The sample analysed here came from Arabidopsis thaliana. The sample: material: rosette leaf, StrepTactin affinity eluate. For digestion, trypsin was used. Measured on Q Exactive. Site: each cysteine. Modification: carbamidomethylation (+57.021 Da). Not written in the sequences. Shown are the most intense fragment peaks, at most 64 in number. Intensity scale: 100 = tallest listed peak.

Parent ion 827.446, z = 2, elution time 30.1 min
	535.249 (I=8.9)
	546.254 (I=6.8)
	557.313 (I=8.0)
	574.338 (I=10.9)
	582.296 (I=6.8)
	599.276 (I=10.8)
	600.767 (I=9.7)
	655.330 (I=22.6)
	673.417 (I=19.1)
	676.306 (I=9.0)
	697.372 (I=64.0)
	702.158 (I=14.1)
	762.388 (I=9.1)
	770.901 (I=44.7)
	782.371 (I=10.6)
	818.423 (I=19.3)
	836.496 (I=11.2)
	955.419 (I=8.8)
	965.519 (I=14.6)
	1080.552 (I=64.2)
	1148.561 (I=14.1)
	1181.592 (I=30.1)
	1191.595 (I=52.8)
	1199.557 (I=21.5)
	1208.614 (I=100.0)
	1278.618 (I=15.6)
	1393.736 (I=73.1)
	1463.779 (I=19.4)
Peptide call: LFGKQDEYSLQVVK
Confidence: very strong, 99%
Modified residues: none; Molecular formula: C76H120N18O23; Calculated monoisotopic mass: 1652.8774 Da; Matched intensity: 76%; Bond coverage: 9 of 13; Observed mass: 1652.877 Da; Order not fixed by the main ion series: G3-K4, S9-L10, V12-K14
Peak identities: 557.313: b(5)-NH3; 574.338: b(5); 582.296: b(10)-H2O++; 655.330: b(11)++; 673.417: y(6); 697.372: y(12)++; 762.388: y(13)-NH3++; 770.901: y(13)++; 836.496: y(7); 965.519: y(8); 1080.552: y(9); 1181.592: b(10); 1191.595: y(10)-NH3; 1208.614: y(10); 1393.736: y(12)